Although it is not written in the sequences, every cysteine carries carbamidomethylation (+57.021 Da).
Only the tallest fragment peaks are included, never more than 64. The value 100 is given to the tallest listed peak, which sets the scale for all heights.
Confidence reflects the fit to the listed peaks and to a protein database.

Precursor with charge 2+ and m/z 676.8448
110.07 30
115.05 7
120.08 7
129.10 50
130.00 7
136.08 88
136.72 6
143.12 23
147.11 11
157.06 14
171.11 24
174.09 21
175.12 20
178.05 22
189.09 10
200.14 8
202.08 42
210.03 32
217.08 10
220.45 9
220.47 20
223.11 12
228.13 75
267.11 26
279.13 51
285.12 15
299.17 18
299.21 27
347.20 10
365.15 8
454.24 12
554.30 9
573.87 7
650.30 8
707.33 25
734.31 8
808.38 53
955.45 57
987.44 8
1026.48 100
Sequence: VAGVAFTGSTDTAR
Match probability: 99%
Alternatives: none found
PTMs: none
Calculated monoisotopic mass: 1351.6732 Da
Precursor mass error: +1.4 ppm
Explained intensity: 45%
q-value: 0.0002
Residues whose order the peaks leave open: V1-A2, S9-D11, T12-A13
Labelled peaks: {"y1": 175.12, "y3": 347.20, "y6": 650.30, "y7": 707.33, "y8": 808.38, "y9": 955.45, "y10": 1026.48, "b2": 171.11, "b3": 228.13, "a2": 143.12, "a3": 200.14, "internal ST": 189.09, "internal TD": 217.08, "internal AGVA": 299.17, "Imm-F": 120.08}

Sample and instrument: The proteins had been digested by trypsin. Acquired on Orbitrap Fusion. Charge deconvolution was applied to those fragments whose charge was readable.